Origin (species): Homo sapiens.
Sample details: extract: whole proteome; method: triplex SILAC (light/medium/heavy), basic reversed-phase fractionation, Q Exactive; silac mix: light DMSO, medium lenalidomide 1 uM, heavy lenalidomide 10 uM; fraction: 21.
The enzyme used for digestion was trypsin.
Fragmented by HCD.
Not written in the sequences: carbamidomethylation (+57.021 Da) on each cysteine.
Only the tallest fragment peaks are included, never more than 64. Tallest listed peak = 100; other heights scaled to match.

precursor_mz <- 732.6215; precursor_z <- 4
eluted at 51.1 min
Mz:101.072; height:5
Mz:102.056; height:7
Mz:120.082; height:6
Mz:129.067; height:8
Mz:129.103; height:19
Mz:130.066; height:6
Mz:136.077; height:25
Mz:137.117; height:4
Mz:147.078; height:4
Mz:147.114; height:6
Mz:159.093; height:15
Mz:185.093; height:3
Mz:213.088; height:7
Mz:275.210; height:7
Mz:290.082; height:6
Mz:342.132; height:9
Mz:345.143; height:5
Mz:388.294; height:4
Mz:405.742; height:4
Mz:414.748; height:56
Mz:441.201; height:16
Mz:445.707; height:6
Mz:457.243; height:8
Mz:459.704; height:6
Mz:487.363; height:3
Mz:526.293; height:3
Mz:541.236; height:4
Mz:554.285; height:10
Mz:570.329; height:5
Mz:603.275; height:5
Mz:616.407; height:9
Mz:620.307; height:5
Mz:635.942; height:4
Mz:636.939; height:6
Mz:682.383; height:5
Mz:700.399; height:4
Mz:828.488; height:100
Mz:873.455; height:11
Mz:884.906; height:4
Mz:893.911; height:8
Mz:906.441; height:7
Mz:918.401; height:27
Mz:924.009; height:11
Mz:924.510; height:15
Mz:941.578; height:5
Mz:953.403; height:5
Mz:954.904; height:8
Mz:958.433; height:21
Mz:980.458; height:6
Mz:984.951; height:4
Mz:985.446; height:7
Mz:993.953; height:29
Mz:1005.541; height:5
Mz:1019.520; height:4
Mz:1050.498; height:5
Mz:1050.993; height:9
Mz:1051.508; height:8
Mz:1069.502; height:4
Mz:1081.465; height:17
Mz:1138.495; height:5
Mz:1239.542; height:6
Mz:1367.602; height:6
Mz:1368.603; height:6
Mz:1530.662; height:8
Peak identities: 828.488 [y7], 414.748 [y7^2+], 993.953 [b16^2+], 918.401 [b7], 136.077 [Y immonium], 958.433 [b15^2+], 129.103 [y1-H2O], 1081.465 [b8], 441.201 [int. PDEV], 924.510 [y16^2+ iso1], 159.093 [W immonium], 924.009 [y16^2+], 554.285 [int. PDEVI], 616.407 [y5], 1050.993 [b17^2+ iso1], 342.132 [int. PDE], 1530.662 [b12], 893.911 [b14^2+], 457.243 [int. KQEA], 275.210 [y2], 213.088 [int. PD], 102.056 [E immonium], 985.446 [b16-NH3^2+], 1368.603 [b11 iso1], 147.114 [y1], 459.704 [b7^2+], 1367.602 [b11], 1239.542 [b10], 1138.495 [b9], 1050.498 [b17^2+], 603.275 [b5], 101.072 [Q immonium], 1005.541 [y17^2+], 682.383 [int. PDEVIK], 941.578 [y8], 984.951 [b16-H2O^2+], 388.294 [y3], 541.236 [b8^2+], 884.906 [b14-H2O^2+], 405.742 [y7-H2O^2+], 185.093 [int. PD-CO], 487.363 [y4]
Rank 1: TDRTEEWYGTQYKQEAIPDEVIKK
Est. probability: 0.99
Alternative assignments: n/a
Calculated mass: 2926.4349 Da
Precursor error: +7.5 ppm
Explained intensity: 81%
Cleavages seen: 16 of 23
Observed mass: 2926.457 Da
Order taken from the database: T1-E5, E6-W7, K13-Q14, P18-D19